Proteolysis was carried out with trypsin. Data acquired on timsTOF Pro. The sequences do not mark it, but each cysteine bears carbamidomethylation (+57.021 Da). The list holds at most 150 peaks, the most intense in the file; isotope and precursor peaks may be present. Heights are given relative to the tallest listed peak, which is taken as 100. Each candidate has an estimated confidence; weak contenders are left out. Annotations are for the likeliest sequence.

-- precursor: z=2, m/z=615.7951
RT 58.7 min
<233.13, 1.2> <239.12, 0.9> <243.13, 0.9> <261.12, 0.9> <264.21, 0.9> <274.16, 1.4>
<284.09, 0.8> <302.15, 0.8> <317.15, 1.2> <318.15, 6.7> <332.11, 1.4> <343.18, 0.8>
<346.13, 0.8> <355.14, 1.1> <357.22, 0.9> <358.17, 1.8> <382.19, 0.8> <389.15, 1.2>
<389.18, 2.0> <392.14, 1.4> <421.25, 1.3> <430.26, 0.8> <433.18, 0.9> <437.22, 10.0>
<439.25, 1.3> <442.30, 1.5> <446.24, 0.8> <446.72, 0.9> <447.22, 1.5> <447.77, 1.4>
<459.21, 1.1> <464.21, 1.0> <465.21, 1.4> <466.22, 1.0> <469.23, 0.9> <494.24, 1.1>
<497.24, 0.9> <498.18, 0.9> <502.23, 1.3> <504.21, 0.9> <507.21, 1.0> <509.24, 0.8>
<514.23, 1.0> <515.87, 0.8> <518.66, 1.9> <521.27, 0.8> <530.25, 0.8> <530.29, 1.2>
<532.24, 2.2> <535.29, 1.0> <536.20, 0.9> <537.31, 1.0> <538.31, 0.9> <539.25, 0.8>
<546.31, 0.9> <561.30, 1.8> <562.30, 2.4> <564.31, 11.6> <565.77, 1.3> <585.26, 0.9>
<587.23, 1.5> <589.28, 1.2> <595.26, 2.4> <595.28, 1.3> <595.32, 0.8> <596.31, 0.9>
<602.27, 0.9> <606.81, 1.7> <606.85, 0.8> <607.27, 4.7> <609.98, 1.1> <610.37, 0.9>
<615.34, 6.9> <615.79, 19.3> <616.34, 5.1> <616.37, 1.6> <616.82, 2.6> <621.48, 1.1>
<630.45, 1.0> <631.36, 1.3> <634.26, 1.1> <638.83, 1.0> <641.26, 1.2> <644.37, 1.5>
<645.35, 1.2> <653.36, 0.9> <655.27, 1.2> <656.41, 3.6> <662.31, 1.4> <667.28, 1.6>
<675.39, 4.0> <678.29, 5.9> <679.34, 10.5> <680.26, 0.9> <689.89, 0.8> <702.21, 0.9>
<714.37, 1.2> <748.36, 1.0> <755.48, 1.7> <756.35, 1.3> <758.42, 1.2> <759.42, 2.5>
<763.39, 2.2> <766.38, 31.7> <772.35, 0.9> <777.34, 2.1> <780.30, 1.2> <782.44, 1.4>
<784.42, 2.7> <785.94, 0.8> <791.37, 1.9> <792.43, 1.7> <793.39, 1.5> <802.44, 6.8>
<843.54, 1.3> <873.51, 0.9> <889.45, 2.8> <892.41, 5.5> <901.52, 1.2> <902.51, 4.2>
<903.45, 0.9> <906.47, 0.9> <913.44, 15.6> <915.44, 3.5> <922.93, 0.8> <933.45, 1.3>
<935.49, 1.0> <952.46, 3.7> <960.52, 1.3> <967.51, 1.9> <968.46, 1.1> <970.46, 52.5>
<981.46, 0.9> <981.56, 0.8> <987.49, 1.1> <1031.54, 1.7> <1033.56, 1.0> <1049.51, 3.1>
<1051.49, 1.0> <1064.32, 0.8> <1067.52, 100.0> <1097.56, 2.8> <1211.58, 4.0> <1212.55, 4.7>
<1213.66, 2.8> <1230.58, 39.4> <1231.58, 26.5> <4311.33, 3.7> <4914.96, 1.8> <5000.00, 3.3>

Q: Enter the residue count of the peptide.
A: Length: 10 residues.

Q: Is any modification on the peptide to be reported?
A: No, nothing to report.

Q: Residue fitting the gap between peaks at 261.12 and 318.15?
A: A residue mass of 57.02, that of glycine (G), matches the observed gap of 57.03.

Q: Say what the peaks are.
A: 1067.52: y9 | 970.46: y8 | 1230.58: precursor | 766.38: y6 | 1231.58: precursor+i | 615.79: precursor(2+) | 913.44: y7 | 564.31: y4 | 679.34: y5 | 437.22: a4 | 318.15: b3 | 607.27: precursor-NH3(2+) | 952.46: y8-H2O | 1049.51: y9-H2O | 389.18: int(PGFS) | 667.28: b6 | 332.11: int(SDE) | 662.31: y5-NH3 | 465.21: b4 | 233.13: a2 | 748.36: y6-H2O | 546.31: y4-H2O | 504.21: int(PGFSD) | 261.12: b2

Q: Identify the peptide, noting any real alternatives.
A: YPGFSDEFIR
Probability correct: 0.99

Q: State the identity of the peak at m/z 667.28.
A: m/z 667.28 = b6; the first 6 residues (YPGFSD), charge 1+.